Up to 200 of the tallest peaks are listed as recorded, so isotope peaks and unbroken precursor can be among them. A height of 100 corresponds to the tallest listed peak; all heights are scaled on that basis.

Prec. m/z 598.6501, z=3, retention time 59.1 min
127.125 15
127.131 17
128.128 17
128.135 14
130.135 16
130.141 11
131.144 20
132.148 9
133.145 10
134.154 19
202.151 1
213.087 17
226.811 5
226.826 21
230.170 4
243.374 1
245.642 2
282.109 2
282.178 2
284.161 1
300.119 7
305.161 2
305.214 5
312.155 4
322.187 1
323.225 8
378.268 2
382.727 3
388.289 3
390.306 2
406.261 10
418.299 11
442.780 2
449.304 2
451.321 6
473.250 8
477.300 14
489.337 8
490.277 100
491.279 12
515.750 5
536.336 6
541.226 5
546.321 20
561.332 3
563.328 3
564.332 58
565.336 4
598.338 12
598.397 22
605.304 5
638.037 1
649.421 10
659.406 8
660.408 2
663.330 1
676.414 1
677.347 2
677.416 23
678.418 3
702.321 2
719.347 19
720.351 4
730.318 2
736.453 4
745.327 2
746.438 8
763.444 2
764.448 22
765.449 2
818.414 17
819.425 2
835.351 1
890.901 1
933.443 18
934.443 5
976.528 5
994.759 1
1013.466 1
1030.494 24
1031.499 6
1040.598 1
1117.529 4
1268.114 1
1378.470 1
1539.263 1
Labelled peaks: 127.125 (reporter ion); 127.131 (reporter ion); 128.128 (reporter ion); 128.135 (reporter ion); 130.135 (reporter ion); 130.141 (reporter ion); 131.144 (reporter ion); 132.148 (reporter ion); 133.145 (reporter ion); 134.154 (reporter ion); 213.087 (int. PD); 245.642 (y(4)(2+)); 282.109 (int. SPD-H2O); 300.119 (int. SPD); 305.161 (y(2)-NH3); 305.214 (cleaved tag); 312.155 (int. PDV); 322.187 (y(2)); 378.268 (a(1)); 406.261 (b(1)); 449.304 (a(2)); 473.250 (y(4)-NH3); 477.300 (b(2)); 490.277 (y(4)); 491.279 (y(4) iso1); 515.750 (y(9)(2+)); 536.336 (a(3)); 541.226 (int. PDVND); 546.321 (b(3)-H2O); 564.332 (b(3)); 565.336 (b(3) iso1); 605.304 (y(5)); 649.421 (a(4)); 659.406 (b(4)-H2O); 660.408 (b(4)-H2O iso1); 677.416 (b(4)); 678.418 (b(4) iso1); 702.321 (y(6)-NH3); 719.347 (y(6)); 720.351 (y(6) iso1); 736.453 (a(5)); 746.438 (b(5)-H2O); 764.448 (b(5)); 765.449 (b(5) iso1); 818.414 (y(7)); 933.443 (y(8)); 934.443 (y(8) iso1); 976.528 (b(7)); 1013.466 (y(9)-NH3); 1030.494 (y(9)); 1031.499 (y(9) iso1); 1117.529 (y(10))
Sequences that fit: {"[+304.2071]-TASISPDVNDPAFR": 0.99}
Modified residues: a TMTpro tag on the N-terminus
Molecular formula: C72[13C]7H125N19[15N]2O26
Theoretical neutral mass: 1792.9280 Da
Error: +0.3 ppm
Bonds covered: 11 of 13
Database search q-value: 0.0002
Precursor neutral mass: 1792.928 Da
Residues whose order the peaks leave open: P11-A12, F13-R14

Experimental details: Proteins were digested with trypsin. Data acquired on Orbitrap Fusion Lumos.